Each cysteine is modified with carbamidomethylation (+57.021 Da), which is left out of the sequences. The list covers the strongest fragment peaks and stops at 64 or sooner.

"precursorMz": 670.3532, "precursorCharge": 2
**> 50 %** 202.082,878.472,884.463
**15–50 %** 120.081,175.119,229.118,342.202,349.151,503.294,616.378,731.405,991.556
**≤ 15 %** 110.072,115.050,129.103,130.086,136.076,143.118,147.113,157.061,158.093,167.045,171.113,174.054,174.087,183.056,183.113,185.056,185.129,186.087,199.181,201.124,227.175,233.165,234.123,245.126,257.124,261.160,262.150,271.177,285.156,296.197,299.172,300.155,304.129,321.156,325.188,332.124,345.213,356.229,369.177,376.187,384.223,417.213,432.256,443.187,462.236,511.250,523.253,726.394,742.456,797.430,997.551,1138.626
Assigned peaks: y_1 +R 175.12 | y_2 +S 262.15 | y_4 +GL 432.26 | y_5 +A 503.29 | y_6 +I 616.38 | y_7 +D 731.41 | y_8 +F 878.47 | y_9 +L 991.56 | y_10 +F 1138.63 | b_2 +SN 202.08 | b_3 +F 349.15 | b_4 +L 462.24 | y_1-17 158.09 | y_2-17 245.13 | b_2-17 185.06 | b_3-17 332.12 | a_2 174.09 | a_3 321.16 | int(GL-28) 143.12 | int(GL) 171.11 | int(LS-18) 183.11 | int(IA) 185.13 | int(LS) 201.12 | int(DI) 229.12 | int(FL-28) 233.17 | int(FL) 261.16 | int(DIA) 300.16 | int(LFD) 376.19 | int(FLFD) 523.25 | imm F 120.08
Candidate: SNFLFDIAGLSR, 99%
Modifications: none
Calculated mass: 1338.6932 Da
Error: -1.0 ppm
Explained intensity: 68%
Bonds covered: 9 of 11
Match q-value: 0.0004
Measured neutral mass: 1338.692 Da
Termini: one end was not made by the enzyme
Order taken from the database: S1-N2, G9-L10

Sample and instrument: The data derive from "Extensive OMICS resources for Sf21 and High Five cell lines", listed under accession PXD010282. Organisms in this study: Spodoptera frugiperda and Trichoplusia ni. Recorded for this sample: strain: Sf21; material: cells; extract: tryptic peptides, high pH reversed-phase prefractionated; method: MaxQuant Andromeda peak list, HCD FTMS. Cleavage enzyme: trypsin. Fragments with a clear isotope pattern were recalculated as singly charged ions.